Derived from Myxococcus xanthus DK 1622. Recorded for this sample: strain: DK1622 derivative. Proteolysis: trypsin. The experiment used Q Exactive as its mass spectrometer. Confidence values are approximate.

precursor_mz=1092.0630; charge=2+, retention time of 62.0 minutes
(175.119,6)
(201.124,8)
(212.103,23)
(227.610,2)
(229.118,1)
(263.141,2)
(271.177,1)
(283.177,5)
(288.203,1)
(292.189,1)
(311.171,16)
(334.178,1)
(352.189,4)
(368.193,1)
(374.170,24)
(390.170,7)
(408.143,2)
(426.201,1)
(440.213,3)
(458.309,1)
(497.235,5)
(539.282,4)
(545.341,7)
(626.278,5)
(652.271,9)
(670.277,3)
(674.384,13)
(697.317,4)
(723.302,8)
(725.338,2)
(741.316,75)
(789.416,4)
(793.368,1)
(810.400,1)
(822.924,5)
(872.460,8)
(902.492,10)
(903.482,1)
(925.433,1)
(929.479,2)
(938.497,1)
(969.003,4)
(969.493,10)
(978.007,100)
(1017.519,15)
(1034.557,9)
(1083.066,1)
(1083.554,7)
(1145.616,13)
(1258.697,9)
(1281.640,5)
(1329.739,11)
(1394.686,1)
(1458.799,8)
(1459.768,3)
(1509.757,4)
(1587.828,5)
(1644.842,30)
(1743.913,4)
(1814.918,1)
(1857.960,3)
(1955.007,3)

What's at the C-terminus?
R, arginine.

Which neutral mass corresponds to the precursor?
The value is 2182.111 Da, the product of (m/z − 1.00728) and 2.

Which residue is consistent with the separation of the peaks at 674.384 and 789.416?
Gap: 115.032 | Match: aspartate (D) | Residue mass: 115.027

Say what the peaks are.
y1	175.119
a2	201.124
internal PN	212.103
b2	229.118
y2-NH3	271.177
y2	288.203
internal PNV	311.171
internal PNVG	368.193
b4	440.213
y4	458.309
internal PNVGE	497.235
b5	539.282
y5	545.341
internal PNVGEE	626.278
y6	674.384
y7	789.416
y15++	822.924
y16++	872.460
y8	902.492
b9	925.433
y17++	929.479
y18-H2O++	969.003
y18-NH3++	969.493
y18++	978.007
y9	1017.519
y19++	1034.557
prec-H2O++	1083.066
prec-NH3++	1083.554
y10	1145.616
y11	1258.697
b12	1281.640
y12	1329.739
b14	1509.757
y14	1587.828
y15	1644.842
y16	1743.913
y17	1857.960
y18	1955.007

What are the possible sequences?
{"DIPNVGEEALKDLDESGIIR": "99%"}

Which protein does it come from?
DNA-directed RNA polymerase subunit beta (rpoB, Q1D7U3), residues 876 to 895.

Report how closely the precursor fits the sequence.
Calculated m/z: 1092.0631; error: -0.1 ppm.

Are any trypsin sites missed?
Yes: after K11 (1 in all).

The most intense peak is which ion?
The peak at m/z 978.007 is assigned to y18++, which represents the last 18 residues (PNVGEEALKDLDESGIIR), charge 2+.